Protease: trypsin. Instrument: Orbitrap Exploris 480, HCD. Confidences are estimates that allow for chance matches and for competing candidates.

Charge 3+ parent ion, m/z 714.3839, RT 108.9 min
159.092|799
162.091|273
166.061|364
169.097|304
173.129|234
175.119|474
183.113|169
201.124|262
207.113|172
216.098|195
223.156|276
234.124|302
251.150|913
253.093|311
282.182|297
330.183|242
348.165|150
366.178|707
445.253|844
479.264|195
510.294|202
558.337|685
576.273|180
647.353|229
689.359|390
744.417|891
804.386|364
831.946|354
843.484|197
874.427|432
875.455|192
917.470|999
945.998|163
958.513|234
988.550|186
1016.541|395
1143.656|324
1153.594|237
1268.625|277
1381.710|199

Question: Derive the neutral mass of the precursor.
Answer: Multiplying (m/z − 1.00728) by 3 gives a neutral mass of 2140.130 Da.

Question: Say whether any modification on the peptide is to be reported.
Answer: No, none.

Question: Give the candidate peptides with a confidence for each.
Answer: LHDLPAIIDHVLDISGQER
Probability: 0.99
Not ruled out: n/a

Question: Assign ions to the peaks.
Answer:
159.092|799 none
162.091|273 none
166.061|364 none
169.097|304 internal-PA
173.129|234 internal-IS-CO
175.119|474 y1+
183.113|169 internal-IS-H2O
201.124|262 internal-IS
207.113|172 none
216.098|195 none
223.156|276 a2+
234.124|302 none
251.150|913 b2+
253.093|311 internal-HD
282.182|297 internal-LPA
330.183|242 none
348.165|150 b3-H2O+
366.178|707 b3+
445.253|844 none
479.264|195 b4+
510.294|202 internal-PAIID
558.337|685 none
576.273|180 y5+
647.353|229 b6+
689.359|390 y6+
744.417|891 none
804.386|364 y7+
831.946|354 y15++
843.484|197 none
874.427|432 none
875.455|192 none
917.470|999 y8+
945.998|163 y17++
958.513|234 none
988.550|186 b9+
1016.541|395 y9+
1143.656|324 none
1153.594|237 y10+
1268.625|277 y11+
1381.710|199 y12+